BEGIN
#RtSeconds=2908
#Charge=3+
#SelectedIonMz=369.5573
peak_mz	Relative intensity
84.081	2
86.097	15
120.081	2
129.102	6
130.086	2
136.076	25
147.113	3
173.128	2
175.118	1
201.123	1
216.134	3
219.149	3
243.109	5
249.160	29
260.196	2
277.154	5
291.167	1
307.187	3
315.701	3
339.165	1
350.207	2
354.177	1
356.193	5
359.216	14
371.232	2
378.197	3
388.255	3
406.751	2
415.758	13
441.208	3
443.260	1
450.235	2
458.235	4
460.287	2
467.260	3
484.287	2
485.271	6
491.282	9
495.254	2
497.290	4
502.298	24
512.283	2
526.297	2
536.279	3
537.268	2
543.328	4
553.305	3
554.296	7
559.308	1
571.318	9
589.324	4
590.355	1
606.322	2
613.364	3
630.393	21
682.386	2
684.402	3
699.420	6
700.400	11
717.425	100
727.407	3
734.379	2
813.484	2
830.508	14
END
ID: LYLSKNQLK (very high)
Mods: none
Formula: C51H87N13O14
Theoretical neutral mass: 1105.6495 Da
Bond coverage: 8 of 8
Protein match: Decorin (Dcn, P28654)
Protein positions: 129-137
Taxon: Mus musculus
Order not shown by the fragments: none
Peak identities:
imm. K-NH3 84.081
imm. L/I 86.097
y1-H2O 129.102
y1-NH3 130.086
imm. Y 136.076
y1 147.113
int. LS-CO 173.128
int. LS 201.123
int. SK 216.134
int. NQ 243.109
a2 249.160
y2 260.196
b2 277.154
y5-NH3²⁺ 307.187
y5²⁺ 315.701
y6-H2O²⁺ 350.207
int. NQL 356.193
y6²⁺ 359.216
y3-NH3 371.232
y3 388.255
y7-H2O²⁺ 406.751
y7²⁺ 415.758
int. LSKN 443.260
int. SKNQ 458.235
y4-H2O 484.287
y4-NH3 485.271
y8²⁺ 497.290
y4 502.298
y5-NH3 613.364
y5 630.393
y6-H2O 699.420
y6-NH3 700.400
y6 717.425
y7-NH3 813.484
y7 830.508

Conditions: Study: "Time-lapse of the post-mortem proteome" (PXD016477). organism=Mus musculus. Experimental condition: strain: CBB6F1; material: mandible (dentary); genotype: wild type; treatment: post-mortem at 21 °C; time: 24 h post-mortem. Enzymatic digestion was performed using trypsin. Mass spectrometer: Q Exactive.